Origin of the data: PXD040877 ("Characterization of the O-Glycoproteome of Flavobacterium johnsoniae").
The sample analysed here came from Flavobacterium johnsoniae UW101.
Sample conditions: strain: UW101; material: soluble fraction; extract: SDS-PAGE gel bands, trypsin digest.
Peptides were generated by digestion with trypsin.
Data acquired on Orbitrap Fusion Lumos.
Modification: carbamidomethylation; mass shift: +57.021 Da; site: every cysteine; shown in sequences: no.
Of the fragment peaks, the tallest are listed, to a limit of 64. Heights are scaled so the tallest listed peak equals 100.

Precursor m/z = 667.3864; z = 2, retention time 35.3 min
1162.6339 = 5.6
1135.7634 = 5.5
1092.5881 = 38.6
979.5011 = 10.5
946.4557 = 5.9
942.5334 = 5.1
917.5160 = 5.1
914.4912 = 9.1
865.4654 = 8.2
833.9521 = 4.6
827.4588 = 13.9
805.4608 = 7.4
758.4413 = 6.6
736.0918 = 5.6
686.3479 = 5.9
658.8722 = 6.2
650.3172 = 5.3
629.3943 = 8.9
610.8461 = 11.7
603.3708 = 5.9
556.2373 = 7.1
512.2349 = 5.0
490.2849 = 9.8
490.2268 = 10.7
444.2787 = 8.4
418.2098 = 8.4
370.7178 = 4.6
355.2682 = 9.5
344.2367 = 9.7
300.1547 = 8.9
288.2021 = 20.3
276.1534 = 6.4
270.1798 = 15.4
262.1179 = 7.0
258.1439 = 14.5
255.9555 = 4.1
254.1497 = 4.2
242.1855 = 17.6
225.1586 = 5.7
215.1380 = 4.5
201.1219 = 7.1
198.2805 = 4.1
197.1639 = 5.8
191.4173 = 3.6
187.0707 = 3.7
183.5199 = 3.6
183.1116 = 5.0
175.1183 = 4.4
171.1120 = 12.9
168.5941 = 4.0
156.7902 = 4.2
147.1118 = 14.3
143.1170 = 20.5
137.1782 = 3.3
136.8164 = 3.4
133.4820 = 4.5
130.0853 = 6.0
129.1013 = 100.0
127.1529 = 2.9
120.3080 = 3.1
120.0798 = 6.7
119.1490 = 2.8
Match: IKLNFDLTIEK
Match confidence: 99%
Runners-up: none found
Modified residues: none | Chemical formula: C62H104N14O18 | Mass error: -5.3 ppm | Cleavages seen: 8 of 10 | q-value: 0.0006 | From protein: DNA-directed RNA polymerase subunit alpha (rpoA, A5FN15) | Order not fixed by the main ion series: F5-D6, T8-I9
Fragment assignments:
- y1 +K, 147.11
- y2 +E, 276.15
- y4 +TI, 490.28
- y5 +L, 603.37
- y7 +FD, 865.47
- y8 +N, 979.50
- y9 +L, 1092.59
- y10++ +K, 610.85
- b2 +IK, 242.19
- b3 +L, 355.27
- y1-H2O, 129.10
- y1-NH3, 130.09
- y2-H2O, 258.14
- b2-NH3, 225.16
- b7-NH3, 827.46
- precursor-NH3++, 658.87
- LNFD internal, 490.23
- F immonium, 120.08